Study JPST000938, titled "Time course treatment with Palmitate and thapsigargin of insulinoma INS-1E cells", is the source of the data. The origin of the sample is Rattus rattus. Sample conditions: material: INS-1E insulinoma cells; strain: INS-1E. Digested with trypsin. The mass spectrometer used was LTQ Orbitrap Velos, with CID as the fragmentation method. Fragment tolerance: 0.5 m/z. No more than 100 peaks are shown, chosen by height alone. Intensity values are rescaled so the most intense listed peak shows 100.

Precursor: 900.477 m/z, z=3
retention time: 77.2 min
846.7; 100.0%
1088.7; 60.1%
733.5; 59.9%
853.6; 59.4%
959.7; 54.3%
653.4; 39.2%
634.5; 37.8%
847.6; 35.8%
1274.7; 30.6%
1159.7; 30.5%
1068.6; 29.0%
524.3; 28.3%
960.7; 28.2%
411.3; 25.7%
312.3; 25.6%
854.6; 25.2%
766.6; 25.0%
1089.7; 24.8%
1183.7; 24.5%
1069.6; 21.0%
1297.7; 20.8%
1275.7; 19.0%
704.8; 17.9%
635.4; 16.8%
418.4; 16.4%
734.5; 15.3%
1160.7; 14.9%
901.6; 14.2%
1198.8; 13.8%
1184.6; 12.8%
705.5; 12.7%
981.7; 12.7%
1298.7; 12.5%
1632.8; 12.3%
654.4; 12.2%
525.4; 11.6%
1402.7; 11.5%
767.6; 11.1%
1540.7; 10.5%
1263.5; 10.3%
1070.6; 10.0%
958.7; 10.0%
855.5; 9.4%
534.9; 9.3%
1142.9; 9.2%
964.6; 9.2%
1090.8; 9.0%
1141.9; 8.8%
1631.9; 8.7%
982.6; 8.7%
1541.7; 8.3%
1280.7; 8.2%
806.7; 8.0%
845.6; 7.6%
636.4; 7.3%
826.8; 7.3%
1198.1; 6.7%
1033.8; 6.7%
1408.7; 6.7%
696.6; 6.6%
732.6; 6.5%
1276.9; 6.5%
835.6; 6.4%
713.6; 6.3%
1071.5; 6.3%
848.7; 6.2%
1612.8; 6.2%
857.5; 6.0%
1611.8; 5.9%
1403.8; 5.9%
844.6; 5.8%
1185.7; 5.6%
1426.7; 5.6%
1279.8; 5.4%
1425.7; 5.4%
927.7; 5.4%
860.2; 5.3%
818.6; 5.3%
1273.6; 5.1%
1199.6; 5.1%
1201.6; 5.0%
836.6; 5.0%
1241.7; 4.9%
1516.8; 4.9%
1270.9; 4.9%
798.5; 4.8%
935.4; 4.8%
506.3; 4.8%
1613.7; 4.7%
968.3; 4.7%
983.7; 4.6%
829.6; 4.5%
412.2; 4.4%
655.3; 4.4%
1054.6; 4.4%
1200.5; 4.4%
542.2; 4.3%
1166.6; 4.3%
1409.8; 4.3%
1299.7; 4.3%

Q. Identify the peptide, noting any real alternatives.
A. (itraq8)-LTDVILEADQNDSQSLELVHR
Est. probability: 99%

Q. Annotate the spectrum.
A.
312.3	y2
411.3	y3
412.2	y3 M+1
418.4	b1
524.3	y4
525.4	y4 M+1
534.9	y9(2+)
634.5	b3
653.4	y5
654.4	y5 M+1
713.6	y12(2+)
733.5	b4
734.5	b4 M+1
766.6	y6
767.6	y6 M+1
806.7	y14(2+)
818.6	a5
835.6	y7-18
846.7	b5
847.6	b5 M+1
853.6	y7
854.6	y7 M+1
860.2	b13(2+)
927.7	y16(2+)
958.7	b15-18(2+)
959.7	b6
960.7	b6 M+1
964.6	y8-17
981.7	y8
982.6	y8 M+1
1033.8	y18(2+)
1068.6	y9
1069.6	y9 M+1
1088.7	b7 or b17(2+)
1141.9	y20(2+)
1159.7	b8
1160.7	b8 M+1
1166.6	y10-17
1183.7	y10
1184.6	y10 M+1
1263.5	b20(2+)
1274.7	b9
1275.7	b9 M+1
1280.7	y11-17
1297.7	y11
1298.7	y11 M+1
1402.7	b10
1403.8	b10 M+1
1408.7	y12-17
1409.8	y12-17 M+1
1425.7	y12
1426.7	y12 M+1
1516.8	b11
1540.7	y13
1541.7	y13 M+1
1611.8	y14
1612.8	y14 M+1
1631.9	b12

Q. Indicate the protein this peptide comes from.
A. Inositol-tetrakisphosphate 1-kinase (Itpk1, A0A0G2K7L4, Rattus norvegicus), residues 60 to 80 (not unique: other genes encoding it, 1).

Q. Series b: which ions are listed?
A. b1, b3, b4, b5, b6, b8, b9, b10, b11, b12, b13 and b20.